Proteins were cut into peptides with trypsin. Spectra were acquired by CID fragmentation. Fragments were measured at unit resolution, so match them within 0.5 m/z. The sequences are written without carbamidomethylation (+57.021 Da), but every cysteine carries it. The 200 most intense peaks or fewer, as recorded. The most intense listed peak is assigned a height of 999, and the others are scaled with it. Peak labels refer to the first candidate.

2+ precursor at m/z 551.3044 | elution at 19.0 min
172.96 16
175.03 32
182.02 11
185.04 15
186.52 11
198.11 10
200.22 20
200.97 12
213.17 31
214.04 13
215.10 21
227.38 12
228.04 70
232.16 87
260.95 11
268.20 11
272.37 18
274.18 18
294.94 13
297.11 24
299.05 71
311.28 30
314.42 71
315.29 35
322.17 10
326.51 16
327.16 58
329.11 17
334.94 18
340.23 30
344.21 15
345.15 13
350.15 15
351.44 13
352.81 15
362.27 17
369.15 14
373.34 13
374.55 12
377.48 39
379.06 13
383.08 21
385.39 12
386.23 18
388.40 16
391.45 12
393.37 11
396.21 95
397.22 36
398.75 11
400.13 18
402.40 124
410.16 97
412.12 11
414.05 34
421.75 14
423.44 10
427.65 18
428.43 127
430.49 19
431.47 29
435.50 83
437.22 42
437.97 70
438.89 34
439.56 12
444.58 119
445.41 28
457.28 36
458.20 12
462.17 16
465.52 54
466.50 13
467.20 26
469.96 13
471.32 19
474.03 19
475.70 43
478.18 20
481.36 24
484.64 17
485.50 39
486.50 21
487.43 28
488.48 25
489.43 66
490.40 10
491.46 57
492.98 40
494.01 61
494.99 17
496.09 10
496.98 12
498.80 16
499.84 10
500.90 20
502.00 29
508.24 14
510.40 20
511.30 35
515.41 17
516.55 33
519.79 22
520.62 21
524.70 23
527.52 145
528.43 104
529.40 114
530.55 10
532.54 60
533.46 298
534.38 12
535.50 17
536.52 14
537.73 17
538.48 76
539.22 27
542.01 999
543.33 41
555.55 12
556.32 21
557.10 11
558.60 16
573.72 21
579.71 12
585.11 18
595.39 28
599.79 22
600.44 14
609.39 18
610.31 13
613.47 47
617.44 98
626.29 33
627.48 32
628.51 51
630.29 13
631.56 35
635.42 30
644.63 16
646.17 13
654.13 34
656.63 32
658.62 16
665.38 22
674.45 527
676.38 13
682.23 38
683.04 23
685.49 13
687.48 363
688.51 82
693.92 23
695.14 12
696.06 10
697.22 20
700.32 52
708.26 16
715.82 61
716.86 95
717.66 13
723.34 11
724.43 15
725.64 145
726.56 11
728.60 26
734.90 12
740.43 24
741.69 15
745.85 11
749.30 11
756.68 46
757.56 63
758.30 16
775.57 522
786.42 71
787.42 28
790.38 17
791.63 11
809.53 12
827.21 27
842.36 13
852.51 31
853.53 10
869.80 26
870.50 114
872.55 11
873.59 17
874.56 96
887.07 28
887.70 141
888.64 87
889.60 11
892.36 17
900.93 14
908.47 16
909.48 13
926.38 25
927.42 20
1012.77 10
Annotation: 232.16 (y2+ +GR), 402.40 (y4+ +GI), 489.43 (y5+ +S), 617.44 (y7+ +AG), 674.45 (y8+ +G), 775.57 (y9+ +T), 874.56 (y10+ +V), 428.43 (b5+), 485.50 (b6+ +G), 556.32 (b7+ +A), 613.47 (b8+ +G), 700.32 (b9+ +S), 870.50 (b11+ +GI), 529.40 (y6-NH3+), 410.16 (b5-H2O+), 538.48 (b7-H2O+), 595.39 (b8-H2O+), 852.51 (b11-H2O+), 542.01 (precursor-H2O++), 490.40 (y5+ isotope), 530.55 (y6-NH3+ isotope), 853.53 (b11-H2O+ isotope)
Candidate: AGVVTGAGSGIGR
P(correct): 99%
Backbone bonds with an ion: 8 of 12; Measured neutral mass: 1100.594 Da